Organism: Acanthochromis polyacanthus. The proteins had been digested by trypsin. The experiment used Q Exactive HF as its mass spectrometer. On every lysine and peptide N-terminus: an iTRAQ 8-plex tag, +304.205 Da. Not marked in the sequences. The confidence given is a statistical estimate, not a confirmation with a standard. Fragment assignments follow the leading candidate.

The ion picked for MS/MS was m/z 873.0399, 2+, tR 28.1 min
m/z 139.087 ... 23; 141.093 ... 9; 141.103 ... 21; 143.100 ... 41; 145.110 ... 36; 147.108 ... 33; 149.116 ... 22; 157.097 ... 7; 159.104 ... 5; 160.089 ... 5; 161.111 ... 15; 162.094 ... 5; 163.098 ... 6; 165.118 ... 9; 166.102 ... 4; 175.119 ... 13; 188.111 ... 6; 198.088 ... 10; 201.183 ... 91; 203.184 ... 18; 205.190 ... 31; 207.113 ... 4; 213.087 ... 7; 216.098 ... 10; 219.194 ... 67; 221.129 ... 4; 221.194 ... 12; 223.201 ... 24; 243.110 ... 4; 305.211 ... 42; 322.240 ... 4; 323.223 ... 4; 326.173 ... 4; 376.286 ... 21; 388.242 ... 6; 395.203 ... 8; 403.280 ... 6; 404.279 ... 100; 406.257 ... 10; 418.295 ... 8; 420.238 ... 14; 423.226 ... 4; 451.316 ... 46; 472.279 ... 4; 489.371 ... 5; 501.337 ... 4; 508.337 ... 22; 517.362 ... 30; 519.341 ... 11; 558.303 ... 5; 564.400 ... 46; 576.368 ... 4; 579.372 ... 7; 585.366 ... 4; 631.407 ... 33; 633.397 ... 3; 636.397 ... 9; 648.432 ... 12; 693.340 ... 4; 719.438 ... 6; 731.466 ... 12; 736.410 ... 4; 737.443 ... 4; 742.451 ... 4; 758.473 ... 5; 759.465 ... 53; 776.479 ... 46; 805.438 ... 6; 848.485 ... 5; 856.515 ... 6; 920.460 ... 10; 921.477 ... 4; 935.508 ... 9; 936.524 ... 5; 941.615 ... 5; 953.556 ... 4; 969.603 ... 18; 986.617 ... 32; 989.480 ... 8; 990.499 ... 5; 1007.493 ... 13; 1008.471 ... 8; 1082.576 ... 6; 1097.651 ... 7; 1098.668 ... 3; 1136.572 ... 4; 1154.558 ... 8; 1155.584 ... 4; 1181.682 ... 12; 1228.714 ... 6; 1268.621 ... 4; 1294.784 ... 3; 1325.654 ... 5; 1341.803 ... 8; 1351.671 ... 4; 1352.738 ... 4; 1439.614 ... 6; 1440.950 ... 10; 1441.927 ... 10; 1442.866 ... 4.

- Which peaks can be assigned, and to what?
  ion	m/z
y1	451.316
y2	564.400
y4	776.479
y6	986.617
y8	1228.714
y9	1341.803
b1	404.279
b2	517.362
b3	631.407
b4	759.465
b5	856.515
b6	969.603
b8	1181.682
y4-H2O	758.473
y7-NH3	1097.651
a1	376.286
a2	489.371
a4	731.466
whole tag	305.211

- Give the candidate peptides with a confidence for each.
  VLNQPLPDLK (confidence 99%)